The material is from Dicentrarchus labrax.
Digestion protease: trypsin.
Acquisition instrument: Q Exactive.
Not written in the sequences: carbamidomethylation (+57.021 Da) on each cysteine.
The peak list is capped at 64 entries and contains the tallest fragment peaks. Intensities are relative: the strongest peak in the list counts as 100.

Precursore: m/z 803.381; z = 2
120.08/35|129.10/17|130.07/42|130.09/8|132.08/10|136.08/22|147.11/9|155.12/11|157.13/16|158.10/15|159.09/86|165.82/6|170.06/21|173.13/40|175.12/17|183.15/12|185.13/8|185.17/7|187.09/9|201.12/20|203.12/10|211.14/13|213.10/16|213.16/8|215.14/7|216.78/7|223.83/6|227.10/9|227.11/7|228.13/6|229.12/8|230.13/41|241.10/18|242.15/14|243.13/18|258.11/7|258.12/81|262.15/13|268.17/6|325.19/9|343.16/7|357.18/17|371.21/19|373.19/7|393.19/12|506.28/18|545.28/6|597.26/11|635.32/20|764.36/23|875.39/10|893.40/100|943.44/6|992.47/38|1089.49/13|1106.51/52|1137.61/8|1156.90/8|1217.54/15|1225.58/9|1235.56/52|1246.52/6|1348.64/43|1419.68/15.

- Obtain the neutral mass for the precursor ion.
  1604.747 Da, found by subtracting 1.00728 from the m/z and multiplying the difference by 2.

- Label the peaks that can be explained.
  {"y1 +R": 175.12, "y2 +S": 262.15, "y3 +M": 393.19, "y4 +L": 506.28, "y5 +E": 635.32, "y6 +E": 764.36, "y7 +E": 893.40, "y8 +V": 992.47, "y9 +N": 1106.51, "y10 +E": 1235.56, "y11 +L": 1348.64, "y12 +A": 1419.68, "b2 +WA": 258.12, "b3 +L": 371.21, "y7-H2O": 875.39, "y9-NH3": 1089.49, "y10-H2O": 1217.54, "b5-NH3": 597.26, "a2": 230.13, "internal AL-CO": 157.13, "internal AL": 185.13, "internal VE-CO": 201.12, "internal LE-CO": 215.14, "internal VE": 229.12, "internal LE": 243.13, "internal ENV": 343.16, "internal LEN": 357.18, "W immonium": 159.09}

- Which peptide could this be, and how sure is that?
  WALENVEEELMSR (99%)

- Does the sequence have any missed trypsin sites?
  There are none.

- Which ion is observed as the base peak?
  The peak at m/z 893.40 is y7: the last 7 residues (EEELMSR), charge 1+.

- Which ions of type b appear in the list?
  b2 and b3.